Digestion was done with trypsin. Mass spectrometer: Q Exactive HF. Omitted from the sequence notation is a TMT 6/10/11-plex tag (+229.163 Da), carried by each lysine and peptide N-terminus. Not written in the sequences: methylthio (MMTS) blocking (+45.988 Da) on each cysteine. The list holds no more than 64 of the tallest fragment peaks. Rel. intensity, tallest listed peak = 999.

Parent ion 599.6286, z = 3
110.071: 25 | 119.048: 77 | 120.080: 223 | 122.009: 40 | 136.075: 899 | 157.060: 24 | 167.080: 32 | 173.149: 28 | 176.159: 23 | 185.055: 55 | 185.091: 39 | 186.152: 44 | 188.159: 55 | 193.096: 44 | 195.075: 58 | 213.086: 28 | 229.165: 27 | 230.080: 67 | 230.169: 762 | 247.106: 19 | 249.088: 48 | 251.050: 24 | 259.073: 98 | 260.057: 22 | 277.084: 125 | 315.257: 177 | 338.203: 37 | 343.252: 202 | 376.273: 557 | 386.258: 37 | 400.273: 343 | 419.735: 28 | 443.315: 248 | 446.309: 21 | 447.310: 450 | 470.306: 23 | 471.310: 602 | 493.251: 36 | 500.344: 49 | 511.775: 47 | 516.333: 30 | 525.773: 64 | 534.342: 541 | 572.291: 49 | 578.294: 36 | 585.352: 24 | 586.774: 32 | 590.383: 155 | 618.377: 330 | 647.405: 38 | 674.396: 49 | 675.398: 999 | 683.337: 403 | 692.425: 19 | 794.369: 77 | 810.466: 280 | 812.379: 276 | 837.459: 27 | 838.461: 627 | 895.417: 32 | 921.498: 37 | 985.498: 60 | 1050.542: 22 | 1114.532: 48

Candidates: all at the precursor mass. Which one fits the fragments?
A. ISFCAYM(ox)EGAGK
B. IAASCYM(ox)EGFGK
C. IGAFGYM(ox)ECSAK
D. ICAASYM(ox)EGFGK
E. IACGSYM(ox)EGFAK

C: IGAFGYM(ox)ECSAK. A count of matched b and y ions gives 2 for A, 2 for B, 13 for C, 2 for D and 3 for E.

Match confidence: very high, 99%
Annotation:
120.08	imm(F)
136.08	imm(Y)
230.17	cleaved tag
249.09	M(ox)E-CO internal
259.07	M(ox)E-H2O internal
277.08	M(ox)E internal
315.26	a1
343.25	b1
376.27	y1
400.27	b2
443.32	a3
447.31	y2
471.31	b3
516.33	y3-H2O
534.34	y3
578.29	precursor-CH4SO^3+
590.38	a4
618.38	b4
647.41	a5
675.40	b5
683.34	y4
794.37	y5-H2O
810.47	a6
812.38	y5
838.46	b6
895.42	y6-CH4SO
921.50	b7-CH4SO
985.50	b7
1050.54	b8-CH4SO
1114.53	b8